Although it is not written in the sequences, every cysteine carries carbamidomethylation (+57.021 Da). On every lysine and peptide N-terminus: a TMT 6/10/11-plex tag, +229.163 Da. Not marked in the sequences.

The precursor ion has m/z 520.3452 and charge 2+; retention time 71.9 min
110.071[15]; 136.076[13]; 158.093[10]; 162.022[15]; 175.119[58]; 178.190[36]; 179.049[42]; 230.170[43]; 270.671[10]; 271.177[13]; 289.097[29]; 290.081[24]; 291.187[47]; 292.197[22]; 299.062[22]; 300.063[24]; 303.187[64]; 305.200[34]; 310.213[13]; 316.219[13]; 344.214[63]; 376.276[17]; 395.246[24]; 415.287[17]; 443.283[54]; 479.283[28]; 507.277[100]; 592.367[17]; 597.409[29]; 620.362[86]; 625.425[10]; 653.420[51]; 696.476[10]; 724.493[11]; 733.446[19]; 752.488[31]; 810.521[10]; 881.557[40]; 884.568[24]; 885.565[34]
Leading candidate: NVPLVIR
ID confidence: secure
Intensity explained: 35% | Bonds covered: 5 of 6 | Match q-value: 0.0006 | Residues the ladder does not order: P3-L4
Marked peaks:
y(1)-NH3: 158.09
y(1): 175.12
intact tag: 230.17
y(2)-NH3: 271.18
VPL internal: 310.21
a(1): 316.22
b(1): 344.21
a(2): 415.29
b(2): 443.28
y(5): 597.41
a(4): 625.43
b(4): 653.42
y(6): 696.48
a(5): 724.49
b(5): 752.49

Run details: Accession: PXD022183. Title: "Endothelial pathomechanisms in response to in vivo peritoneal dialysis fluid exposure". The specimen is from Homo sapiens. The protease here was trypsin. Mass spectrometer Q Exactive, fragmentation HCD.